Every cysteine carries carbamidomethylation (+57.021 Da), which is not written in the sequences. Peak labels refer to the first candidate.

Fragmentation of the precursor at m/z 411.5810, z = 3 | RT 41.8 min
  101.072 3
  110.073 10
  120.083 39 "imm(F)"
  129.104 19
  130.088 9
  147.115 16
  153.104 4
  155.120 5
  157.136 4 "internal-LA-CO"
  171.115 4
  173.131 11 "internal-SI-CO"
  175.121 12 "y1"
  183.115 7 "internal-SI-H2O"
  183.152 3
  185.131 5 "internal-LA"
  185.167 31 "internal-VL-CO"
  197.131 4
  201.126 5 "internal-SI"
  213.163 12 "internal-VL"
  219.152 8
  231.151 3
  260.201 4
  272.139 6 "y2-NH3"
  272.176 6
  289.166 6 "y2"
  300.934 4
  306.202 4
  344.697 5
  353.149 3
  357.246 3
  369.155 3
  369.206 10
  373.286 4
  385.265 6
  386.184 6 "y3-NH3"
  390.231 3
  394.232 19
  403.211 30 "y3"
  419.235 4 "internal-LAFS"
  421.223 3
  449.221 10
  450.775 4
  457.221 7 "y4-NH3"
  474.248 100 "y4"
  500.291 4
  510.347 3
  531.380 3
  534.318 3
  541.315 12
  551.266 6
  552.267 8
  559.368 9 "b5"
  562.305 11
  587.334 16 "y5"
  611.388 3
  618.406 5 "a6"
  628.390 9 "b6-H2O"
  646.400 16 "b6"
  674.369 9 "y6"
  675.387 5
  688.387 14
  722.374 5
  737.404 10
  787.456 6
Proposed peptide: KVLAFSIANNR
Estimated confidence: firm
Calculated monoisotopic mass: 1231.7037 Da; Error: +14.1 ppm; Intensity explained: 56%; Bonds covered: 6 of 10; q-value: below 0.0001; Source protein: Arginine deiminase (arcA, A0AAW8RAT9); Position in protein: 259-269; Measured neutral mass: 1231.721 Da; Order not shown by the fragments: K1-F5

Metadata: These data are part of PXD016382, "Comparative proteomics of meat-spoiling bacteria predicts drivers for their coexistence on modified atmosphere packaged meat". Enzyme: trypsin. Instrument: Q Exactive HF-X; fragmentation: HCD.